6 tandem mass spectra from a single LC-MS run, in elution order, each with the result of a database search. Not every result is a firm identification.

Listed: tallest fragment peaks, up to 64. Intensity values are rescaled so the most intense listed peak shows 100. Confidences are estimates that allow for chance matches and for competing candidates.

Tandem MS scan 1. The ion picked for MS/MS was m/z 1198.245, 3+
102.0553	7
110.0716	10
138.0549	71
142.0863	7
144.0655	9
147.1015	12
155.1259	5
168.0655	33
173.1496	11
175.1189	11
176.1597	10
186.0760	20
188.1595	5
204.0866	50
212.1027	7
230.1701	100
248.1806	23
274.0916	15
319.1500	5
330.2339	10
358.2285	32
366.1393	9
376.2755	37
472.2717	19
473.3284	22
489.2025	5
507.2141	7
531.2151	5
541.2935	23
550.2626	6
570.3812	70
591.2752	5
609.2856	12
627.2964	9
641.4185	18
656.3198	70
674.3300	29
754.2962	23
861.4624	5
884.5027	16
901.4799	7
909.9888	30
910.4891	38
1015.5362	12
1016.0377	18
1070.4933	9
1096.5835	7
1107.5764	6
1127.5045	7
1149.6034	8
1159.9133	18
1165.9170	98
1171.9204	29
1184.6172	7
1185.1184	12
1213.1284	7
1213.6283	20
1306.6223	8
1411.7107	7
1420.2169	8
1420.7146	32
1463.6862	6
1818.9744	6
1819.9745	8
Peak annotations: 102.0553 -> immonium E, 212.1027 -> int GPG, 230.1701 -> tag ion, 330.2339 -> a1, 358.2285 -> b1, 376.2755 -> y1, 472.2717 -> b2, 473.3284 -> y2, 541.2935 -> b3-H3PO4, 550.2626 -> int PGPSPN, 570.3812 -> y3, 641.4185 -> y4, 656.3198 -> b4-H3PO4, 754.2962 -> b4, 861.4624 -> y13^2+, 884.5027 -> y6, 901.4799 -> y14-NH3^2+, 909.9888 -> y14^2+, 910.4891 -> y14^2+ isotope, 1015.5362 -> y16^2+, 1016.0377 -> y16^2+ isotope, 1070.4933 -> b8-H3PO4, 1096.5835 -> y8, 1107.5764 -> y18^2+, 1184.6172 -> y20^2+, 1185.1184 -> y20^2+ isotope, 1213.1284 -> y21^2+, 1213.6283 -> y21^2+ isotope, 1411.7107 -> y25-NH3^2+, 1420.2169 -> y25^2+, 1818.9744 -> y14, 1819.9745 -> y14 isotope
Top candidate: (+229.16)-QNS(+79.97)DPTSEGPGPSPNPPSWVRPDNEAPPK(+229.16)
How sure: 0.95
Share of listed intensity explained: 53%
Observed mass: 3591.713 Da

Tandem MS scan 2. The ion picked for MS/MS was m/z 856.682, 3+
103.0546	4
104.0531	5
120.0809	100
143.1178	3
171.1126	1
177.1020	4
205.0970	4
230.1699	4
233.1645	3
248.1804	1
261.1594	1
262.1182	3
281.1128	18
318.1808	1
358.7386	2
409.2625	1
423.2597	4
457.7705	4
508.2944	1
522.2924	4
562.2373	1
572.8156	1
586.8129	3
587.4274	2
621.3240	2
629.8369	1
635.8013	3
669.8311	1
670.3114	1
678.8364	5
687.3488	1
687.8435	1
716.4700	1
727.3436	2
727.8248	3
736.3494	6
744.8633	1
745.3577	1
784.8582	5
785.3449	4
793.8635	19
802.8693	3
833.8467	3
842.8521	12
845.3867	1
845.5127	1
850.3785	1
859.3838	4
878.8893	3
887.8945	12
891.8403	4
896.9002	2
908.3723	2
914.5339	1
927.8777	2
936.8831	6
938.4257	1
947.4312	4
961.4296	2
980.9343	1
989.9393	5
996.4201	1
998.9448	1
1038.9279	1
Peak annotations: 104.0531 -> immonium M, 120.0809 -> immonium F, 143.1178 -> int GL-CO, 171.1126 -> int GL, 177.1020 -> int GF-CO, 205.0970 -> int GF, 230.1699 -> tag ion, 233.1645 -> int LF-CO, 261.1594 -> int LF, 262.1182 -> int GFG, 281.1128 -> y2, 318.1808 -> int FGL, 358.7386 -> b2^2+, 423.2597 -> b3^2+, 457.7705 -> b4-H3PO4^2+, 522.2924 -> b5-H3PO4^2+, 586.8129 -> b6-H3PO4^2+, 587.4274 -> b1, 635.8013 -> b6^2+, 670.3114 -> b7-H3PO4^2+, 716.4700 -> b2, 727.8248 -> b8-H3PO4^2+, 785.3449 -> b9-H3PO4^2+, 842.8521 -> b10-H3PO4^2+, 845.5127 -> b3, 891.8403 -> b10^2+, 908.3723 -> b11-H3PO4^2+, 914.5339 -> b4-H3PO4, 936.8831 -> b12-H3PO4^2+, 1038.9279 -> b14-H3PO4^2+
Top candidate: (+229.16)-K(+229.16)EES(+79.97)EES(+79.97)DDDMGFGLFD
How sure: 0.99
Share of listed intensity explained: 66%
Observed mass: 2567.024 Da

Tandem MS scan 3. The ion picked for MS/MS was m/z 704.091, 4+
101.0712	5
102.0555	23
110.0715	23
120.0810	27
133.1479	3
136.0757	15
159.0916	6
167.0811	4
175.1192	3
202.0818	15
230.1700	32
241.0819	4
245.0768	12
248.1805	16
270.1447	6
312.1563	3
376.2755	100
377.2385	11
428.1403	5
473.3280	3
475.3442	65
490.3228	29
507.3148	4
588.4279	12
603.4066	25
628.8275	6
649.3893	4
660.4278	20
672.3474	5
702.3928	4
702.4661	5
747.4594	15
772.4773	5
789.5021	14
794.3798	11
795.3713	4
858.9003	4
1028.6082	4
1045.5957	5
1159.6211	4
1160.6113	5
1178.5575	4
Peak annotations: 102.0555 -> immonium E, 120.0810 -> immonium F, 202.0818 -> int SN, 230.1700 -> tag ion, 245.0768 -> int ED, 376.2755 -> y1, 377.2385 -> b1, 475.3442 -> y2, 490.3228 -> b2, 507.3148 -> y7-H2O^2+, 588.4279 -> y3, 603.4066 -> b3, 660.4278 -> b4, 702.4661 -> y4, 747.4594 -> b5, 772.4773 -> y5-NH3, 789.5021 -> y5, 1159.6211 -> b9-H3PO4
Top candidate: (+229.16)-FIIGSVS(+79.97)EDNS(+79.97)EDEISNLVK(+229.16)
How sure: 0.95
Share of listed intensity explained: 73%
Observed mass: 2812.335 Da

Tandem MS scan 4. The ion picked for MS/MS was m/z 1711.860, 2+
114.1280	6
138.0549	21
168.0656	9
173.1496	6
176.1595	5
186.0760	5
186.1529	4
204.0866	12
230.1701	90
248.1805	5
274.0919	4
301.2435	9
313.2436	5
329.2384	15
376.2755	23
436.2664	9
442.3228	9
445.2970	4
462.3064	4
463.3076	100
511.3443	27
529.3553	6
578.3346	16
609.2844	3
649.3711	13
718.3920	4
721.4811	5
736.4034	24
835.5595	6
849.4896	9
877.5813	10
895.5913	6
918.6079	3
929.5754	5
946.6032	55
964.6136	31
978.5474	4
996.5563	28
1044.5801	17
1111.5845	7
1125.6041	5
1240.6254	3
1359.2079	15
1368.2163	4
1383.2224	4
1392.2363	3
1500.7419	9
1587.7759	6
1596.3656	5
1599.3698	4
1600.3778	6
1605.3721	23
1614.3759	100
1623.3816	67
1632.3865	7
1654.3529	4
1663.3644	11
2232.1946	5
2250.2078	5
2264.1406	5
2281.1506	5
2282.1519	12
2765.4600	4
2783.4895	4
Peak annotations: 230.1701 -> tag ion, 301.2435 -> a1, 329.2384 -> b1, 376.2755 -> y1, 442.3228 -> b2, 445.2970 -> y2-H2O, 463.3076 -> y2, 511.3443 -> b3-H2O, 529.3553 -> b3, 578.3346 -> y3, 649.3711 -> y4, 718.3920 -> y5-H2O, 721.4811 -> b5-H2O, 736.4034 -> y5, 849.4896 -> y6, 877.5813 -> b6-H2O, 895.5913 -> b6, 964.6136 -> b7-H3PO4, 978.5474 -> y7-H2O, 996.5563 -> y7, 1044.5801 -> b7-H2O, 1111.5845 -> y8, 1240.6254 -> y9, 1500.7419 -> y11, 1587.7759 -> y12
Top candidate: (+229.16)-VLSPLRS(+79.97)PPLLGS(+79.97)ESPYEDFLSADSK(+229.16)
How sure: 0.65
Alternative assignments: (+229.16)-VLS(+79.97)PLRS(+79.97)PPLLGSESPYEDFLSADSK(+229.16) (confidence 0.15); (+229.16)-VLS(+79.97)PLRSPPLLGS(+79.97)ESPYEDFLSADSK(+229.16) (confidence 0.10); (+229.16)-VLSPLRS(+79.97)PPLLGSES(+79.97)PYEDFLSADSK(+229.16) (confidence 0.05)
Localization is not certain.
Observed mass: 3421.705 Da

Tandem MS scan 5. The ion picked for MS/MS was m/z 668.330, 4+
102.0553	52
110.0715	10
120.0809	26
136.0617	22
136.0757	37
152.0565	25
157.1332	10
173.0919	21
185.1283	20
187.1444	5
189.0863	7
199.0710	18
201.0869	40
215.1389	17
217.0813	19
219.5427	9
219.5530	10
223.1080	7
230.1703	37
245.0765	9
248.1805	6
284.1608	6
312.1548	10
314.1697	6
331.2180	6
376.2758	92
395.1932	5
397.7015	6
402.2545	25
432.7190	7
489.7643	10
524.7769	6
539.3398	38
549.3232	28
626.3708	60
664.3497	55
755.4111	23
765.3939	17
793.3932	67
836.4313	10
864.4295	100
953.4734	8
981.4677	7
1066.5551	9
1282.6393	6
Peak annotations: 102.0553 -> immonium E, 120.0809 -> immonium F, 136.0757 -> immonium Y, 157.1332 -> int AI-CO, 173.0919 -> int EA-CO, 185.1283 -> int AI, 187.1444 -> int TL-CO, 189.0863 -> int DT-CO, 199.0710 -> int DT-H2O, 201.0869 -> int EA, 215.1389 -> int TL, 217.0813 -> int DT, 230.1703 -> tag ion, 245.0765 -> int DE, 314.1697 -> int EAI, 331.2180 -> b1, 376.2758 -> y1, 402.2545 -> b2, 539.3398 -> y2, 549.3232 -> b3, 626.3708 -> y3, 664.3497 -> b4, 755.4111 -> y4, 765.3939 -> a5, 793.3932 -> b5, 836.4313 -> a6, 864.4295 -> b6, 953.4734 -> y6-H3PO4, 1066.5551 -> y7-H3PO4, 1282.6393 -> y9-H3PO4
Top candidate: (+229.16)-TAFDEAIAELDTLS(+79.97)EESYK(+229.16)
How sure: 0.90
Alternative assignments: (+229.16)-TAFDEAIAELDT(+79.97)LSEESYK(+229.16) (confidence 0.05)
Localization is not certain.
Share of listed intensity explained: 86%
Observed mass: 2669.291 Da

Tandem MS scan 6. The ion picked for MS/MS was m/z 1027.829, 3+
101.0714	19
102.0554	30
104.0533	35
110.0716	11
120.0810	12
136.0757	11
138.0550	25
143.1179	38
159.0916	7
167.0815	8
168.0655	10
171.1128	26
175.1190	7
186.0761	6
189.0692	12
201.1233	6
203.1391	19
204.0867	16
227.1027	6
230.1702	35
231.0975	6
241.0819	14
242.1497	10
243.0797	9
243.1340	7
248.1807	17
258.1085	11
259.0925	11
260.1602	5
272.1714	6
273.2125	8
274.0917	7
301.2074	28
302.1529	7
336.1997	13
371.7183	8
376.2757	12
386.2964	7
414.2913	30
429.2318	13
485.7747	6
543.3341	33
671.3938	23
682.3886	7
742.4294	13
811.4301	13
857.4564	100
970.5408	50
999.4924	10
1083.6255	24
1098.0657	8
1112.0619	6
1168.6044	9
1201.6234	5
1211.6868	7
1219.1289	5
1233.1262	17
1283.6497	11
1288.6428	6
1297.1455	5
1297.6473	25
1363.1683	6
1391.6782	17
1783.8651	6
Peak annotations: 101.0714 -> immonium Q, 102.0554 -> immonium E, 104.0533 -> immonium M, 143.1179 -> int GL-CO, 171.1128 -> int GL, 189.0692 -> int MG, 203.1391 -> y2, 230.1702 -> tag ion, 231.0975 -> int EE-CO, 241.0819 -> int EE-H2O, 242.1497 -> y3-H2O, 243.1340 -> int IE, 258.1085 -> int EQ, 259.0925 -> int EE, 260.1602 -> y3, 273.2125 -> a1, 301.2074 -> b1, 302.1529 -> int MGL, 386.2964 -> a2, 414.2913 -> b2, 429.2318 -> int SVLE, 543.3341 -> b3, 671.3938 -> b4, 682.3886 -> int PRSVLE, 742.4294 -> b5, 857.4564 -> b6, 970.5408 -> b7, 1083.6255 -> b8, 1201.6234 -> y11, 1211.6868 -> b9, 1297.1455 -> b21-H3PO4^2+
Top candidate: (+229.16)-AIEQADLLQEEDES(+79.97)PRSVLEEMGLA
How sure: 0.95
Share of listed intensity explained: 65%
Observed mass: 3080.465 Da

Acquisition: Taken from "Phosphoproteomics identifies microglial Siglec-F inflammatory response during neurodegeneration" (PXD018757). Source species: Mus musculus. The sample: method: TMT labelled, phosphopeptide enrichment, LC-MS/MS. Digestion was done with trypsin. Fragmentation was carried out by HCD.